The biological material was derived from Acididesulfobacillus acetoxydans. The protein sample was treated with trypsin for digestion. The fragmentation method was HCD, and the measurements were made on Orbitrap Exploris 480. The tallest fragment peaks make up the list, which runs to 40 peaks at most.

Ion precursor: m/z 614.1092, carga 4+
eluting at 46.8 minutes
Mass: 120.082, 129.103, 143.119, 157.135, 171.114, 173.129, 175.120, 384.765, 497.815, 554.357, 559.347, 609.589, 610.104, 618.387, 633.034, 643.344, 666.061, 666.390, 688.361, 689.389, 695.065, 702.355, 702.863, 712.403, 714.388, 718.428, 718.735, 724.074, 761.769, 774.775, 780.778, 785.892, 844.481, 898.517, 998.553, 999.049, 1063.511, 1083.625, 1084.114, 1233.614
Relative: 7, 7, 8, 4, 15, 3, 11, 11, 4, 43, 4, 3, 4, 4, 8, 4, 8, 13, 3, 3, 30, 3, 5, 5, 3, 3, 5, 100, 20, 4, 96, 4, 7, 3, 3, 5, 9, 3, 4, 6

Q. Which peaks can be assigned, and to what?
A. 120.08 = imm(F), 143.12 = a2, 171.11 = b2, 175.12 = y1, 384.77 = y6^2+, 497.82 = y8^2+, 554.36 = y9^2+, 633.03 = y15^3+, 695.07 = y17^3+, 724.07 = y18^3+, 761.77 = y19^3+, 780.78 = y20^3+

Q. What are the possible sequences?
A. IGISSVEELFRDIPEPVRLKR
Estimated confidence: confident, 99%
Close rivals: none found

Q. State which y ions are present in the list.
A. y1, y6, y8, y9, y15, y17, y18, y19 and y20.

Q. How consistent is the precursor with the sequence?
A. Using the theoretical m/z of 614.1023, one obtains an error of +11.2 ppm.

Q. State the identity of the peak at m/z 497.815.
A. The ion y8^2+ accounts for m/z 497.815: the last 8 residues (PEPVRLKR), charge 2+.